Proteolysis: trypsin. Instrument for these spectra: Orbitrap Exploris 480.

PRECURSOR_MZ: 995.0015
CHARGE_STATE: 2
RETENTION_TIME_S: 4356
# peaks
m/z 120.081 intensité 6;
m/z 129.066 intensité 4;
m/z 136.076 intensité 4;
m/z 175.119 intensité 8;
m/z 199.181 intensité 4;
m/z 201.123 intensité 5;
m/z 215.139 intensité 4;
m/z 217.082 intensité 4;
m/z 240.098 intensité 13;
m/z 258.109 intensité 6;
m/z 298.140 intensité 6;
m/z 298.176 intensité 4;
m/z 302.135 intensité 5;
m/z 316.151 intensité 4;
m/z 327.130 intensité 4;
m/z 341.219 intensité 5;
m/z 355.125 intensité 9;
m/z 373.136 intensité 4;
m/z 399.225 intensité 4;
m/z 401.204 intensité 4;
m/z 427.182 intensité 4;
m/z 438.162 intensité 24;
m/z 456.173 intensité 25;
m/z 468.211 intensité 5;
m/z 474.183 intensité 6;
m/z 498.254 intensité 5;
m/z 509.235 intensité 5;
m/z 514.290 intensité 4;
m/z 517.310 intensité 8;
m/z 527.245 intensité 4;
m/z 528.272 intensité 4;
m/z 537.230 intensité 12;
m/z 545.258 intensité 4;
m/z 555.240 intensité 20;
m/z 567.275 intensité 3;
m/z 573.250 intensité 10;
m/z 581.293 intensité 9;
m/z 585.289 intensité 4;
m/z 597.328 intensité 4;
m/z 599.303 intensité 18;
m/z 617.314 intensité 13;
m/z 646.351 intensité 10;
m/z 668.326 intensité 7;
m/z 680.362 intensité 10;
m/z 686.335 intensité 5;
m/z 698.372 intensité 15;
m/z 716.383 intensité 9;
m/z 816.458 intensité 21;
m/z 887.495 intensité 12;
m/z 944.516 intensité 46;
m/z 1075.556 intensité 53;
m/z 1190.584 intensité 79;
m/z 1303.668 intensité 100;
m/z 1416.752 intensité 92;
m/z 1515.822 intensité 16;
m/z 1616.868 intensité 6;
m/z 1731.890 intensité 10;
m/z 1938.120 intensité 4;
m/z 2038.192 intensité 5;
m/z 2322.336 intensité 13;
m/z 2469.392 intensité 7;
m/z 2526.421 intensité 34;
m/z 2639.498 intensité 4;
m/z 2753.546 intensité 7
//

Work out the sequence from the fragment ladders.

Precursor: m/z 995.0015; charge: 2+; neutral mass: 1987.988 Da.

Starting from water plus a proton (19.018), the y series reads from the C-terminus:
y1 175.119: +156.101 = R
y ion 517.310: +342.191 = a gap consistent with R + W
y ion 646.351: +129.041 = E
y ion 816.458: +170.107 = a gap consistent with A + V, or G + L/I
y ion 887.495: +71.037 = A
y ion 944.516: +57.021 = G
y ion 1075.556: +131.040 = M
y ion 1190.584: +115.028 = D
y ion 1303.668: +113.084 = L/I
y ion 1416.752: +113.084 = L/I
y ion 1515.822: +99.070 = V
y ion 1616.868: +101.046 = T
y ion 1731.890: +115.022 = D
Gap between the last y ion and the whole peptide (MH+): 257.11 = a gap consistent with A + W, or E + Q

b ladder, read from the N-terminal end, beginning with a proton (1.007):
b2 258.109: +257.102 = a gap consistent with A + W, or C(+57.02) + P, or E + Q
b3 373.136: +115.027 = D
b4 474.183: +101.047 = T
b5 573.250: +99.067 = V
b6 686.335: +113.085 = L/I

These singly charged ions give only part of the sequence: <gap 257.102>DTVLLDMGA<gap 170.107>E<gap 342.191>R. Mass does not tell L from I, so L stands for either.

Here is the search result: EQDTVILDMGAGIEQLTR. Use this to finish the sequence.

- EQ: calculated 257.101, observed 257.102
- GI: calculated 170.106, observed 170.107
- QLT: calculated 342.190, observed 342.191
Its calculated mass is 1987.988 Da, and the precursor gives 1987.988.

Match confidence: 0.99
Matched peaks:
129.066 internal-GA
175.119 y1
201.123 internal-TV
215.139 internal-LT
217.082 internal-DT
240.098 b2-H2O
258.109 b2
298.140 internal-DTV-H2O
316.151 internal-DTV
355.125 b3-H2O
373.136 b3
456.173 b4-H2O
474.183 b4
517.310 y4
545.258 a5
555.240 b5-H2O
573.250 b5
646.351 y5
668.326 b6-H2O
686.335 b6
816.458 y7
887.495 y8
944.516 y9
1075.556 y10
1190.584 y11
1303.668 y12
1416.752 y13
1515.822 y14
1616.868 y15
1731.890 y16